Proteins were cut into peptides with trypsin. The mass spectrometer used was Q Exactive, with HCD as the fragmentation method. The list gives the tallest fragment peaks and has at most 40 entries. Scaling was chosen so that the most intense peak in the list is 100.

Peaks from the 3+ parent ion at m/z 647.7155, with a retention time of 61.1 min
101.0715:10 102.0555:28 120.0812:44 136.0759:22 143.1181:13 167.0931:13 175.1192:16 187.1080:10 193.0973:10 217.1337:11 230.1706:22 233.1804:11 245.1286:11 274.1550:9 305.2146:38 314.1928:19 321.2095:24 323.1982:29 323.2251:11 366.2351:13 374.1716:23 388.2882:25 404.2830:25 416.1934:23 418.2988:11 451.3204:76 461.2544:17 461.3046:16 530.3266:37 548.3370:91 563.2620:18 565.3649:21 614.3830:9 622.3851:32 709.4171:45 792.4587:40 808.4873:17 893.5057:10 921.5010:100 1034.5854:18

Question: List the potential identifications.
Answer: (tmtpro)-VGSPFELVVSGNK(tmtpro)
Conf.: 99%

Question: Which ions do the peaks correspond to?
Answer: immonium E 102.0555, immonium F 120.0812, int VS 187.1080, int PF-CO 217.1337, int PF 245.1286, intact tag 305.2146, int PFE 374.1716, b1 404.2830, y1 451.3204, b2 461.3046, b3-H2O 530.3266, b3 548.3370, y2 565.3649, y3 622.3851, y4 709.4171, b5 792.4587, y5 808.4873, a6 893.5057, b6 921.5010, b7 1034.5854

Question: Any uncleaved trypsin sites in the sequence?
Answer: No missed cleavages.

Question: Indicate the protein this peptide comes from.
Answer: CD109 antigen (CD109, Q6YHK3), residues 479 to 491.